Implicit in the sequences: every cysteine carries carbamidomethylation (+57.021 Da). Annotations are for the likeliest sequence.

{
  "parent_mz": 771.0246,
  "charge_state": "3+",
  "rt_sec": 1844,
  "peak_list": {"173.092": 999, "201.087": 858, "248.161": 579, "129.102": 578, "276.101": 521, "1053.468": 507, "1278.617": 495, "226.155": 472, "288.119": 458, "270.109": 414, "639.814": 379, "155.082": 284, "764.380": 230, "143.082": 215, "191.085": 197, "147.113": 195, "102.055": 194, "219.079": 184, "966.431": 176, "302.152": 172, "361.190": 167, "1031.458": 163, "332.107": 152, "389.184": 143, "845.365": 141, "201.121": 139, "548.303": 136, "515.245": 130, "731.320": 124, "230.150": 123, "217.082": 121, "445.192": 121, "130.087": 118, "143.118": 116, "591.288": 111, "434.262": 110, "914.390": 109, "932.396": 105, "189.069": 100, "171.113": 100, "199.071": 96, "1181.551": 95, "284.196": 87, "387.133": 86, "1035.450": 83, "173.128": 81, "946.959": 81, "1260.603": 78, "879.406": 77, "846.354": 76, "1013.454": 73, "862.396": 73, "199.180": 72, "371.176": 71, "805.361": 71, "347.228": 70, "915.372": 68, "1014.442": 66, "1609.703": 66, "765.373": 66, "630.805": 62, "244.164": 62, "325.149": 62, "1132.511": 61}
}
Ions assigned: y1 +K (147.113), y2 +T (248.161), y3 +V (347.228), y4 +S (434.262), y5 +N (548.303), y7 +SE (764.380), y8 +D (879.406), y9 +S (966.431), y10 +S (1053.468), y11 +K (1181.551), y11^2 (591.288), y12 +P (1278.617), y12^2 (639.814), y15 +SED (1609.703), y15^2 (805.361), y18^2 +GLL (946.959), b2 +AE (201.087), b3 +S (288.119), y1-H2O (129.102), y1-NH3 (130.087), y2-H2O (230.150), y10-H2O (1035.450), y12-H2O (1260.603), y12-H2O^2 (630.805), b3-H2O (270.109), a2 (173.092), internal GL-CO (143.118), internal GL (171.113), internal MG (189.069), internal SM-CO (191.085), internal ES-H2O (199.071), internal ES (217.082), internal SM (219.079), internal PK (226.155), internal SMG (276.101), internal GLL (284.196), internal MGL (302.152), internal SED (332.107), internal SMGL (389.184), internal LSED (445.192), internal PKSSD (515.245), immonium E (102.055)
Candidate sequences:
1) AESMGLLSEDPKSSDSENSVTK, probability 99%
Chemical formula: C93H155N25O41S
Bond coverage: 15 of 21
Residues whose order the peaks leave open: A1-E2, G5-L7, S8-D10, S16-E17

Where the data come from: Experimental condition: run type: standard. Fragmentation was carried out by HCD. Source: synthetic peptides.